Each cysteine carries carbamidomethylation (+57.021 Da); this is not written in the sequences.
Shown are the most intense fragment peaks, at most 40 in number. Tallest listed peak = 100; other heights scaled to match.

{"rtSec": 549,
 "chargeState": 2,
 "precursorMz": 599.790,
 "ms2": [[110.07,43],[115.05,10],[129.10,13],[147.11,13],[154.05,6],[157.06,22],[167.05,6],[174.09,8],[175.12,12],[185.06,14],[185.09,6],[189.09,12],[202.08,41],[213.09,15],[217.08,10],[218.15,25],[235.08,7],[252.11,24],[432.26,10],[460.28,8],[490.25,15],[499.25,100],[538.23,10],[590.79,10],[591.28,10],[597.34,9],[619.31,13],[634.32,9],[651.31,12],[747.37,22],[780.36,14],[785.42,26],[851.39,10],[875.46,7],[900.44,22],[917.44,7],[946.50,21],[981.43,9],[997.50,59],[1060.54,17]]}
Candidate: SNPDSTHIEAK
Posterior probability: 0.99
Modified residues: none | Elemental formula: C49H79N15O20 | Calculated mass: 1197.5626 Da | Backbone bonds with an ion: 7 of 10 | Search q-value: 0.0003 | Organism: Danio rerio | Order taken from the database: S1-N2, S5-T6, I8-E9
Annotation:
- 110.07: imm. H
- 129.10: y1-H2O
- 147.11: y1
- 174.09: a2
- 185.06: b2-NH3
- 185.09: internal PD-CO
- 189.09: internal ST
- 202.08: b2
- 213.09: internal PD
- 218.15: y2
- 460.28: y4
- 490.25: y9-H2O²⁺
- 499.25: y9²⁺
- 538.23: internal PDSTH
- 597.34: y5
- 651.31: internal PDSTHI
- 785.42: y7
- 900.44: y8
- 981.43: b9
- 997.50: y9

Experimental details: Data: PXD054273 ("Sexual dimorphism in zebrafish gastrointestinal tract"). The sample was taken from Danio rerio. Conditions of this sample: material: gastrointestinal tract. Proteins were proteolysed with trypsin. Setup: Q Exactive HF, HCD.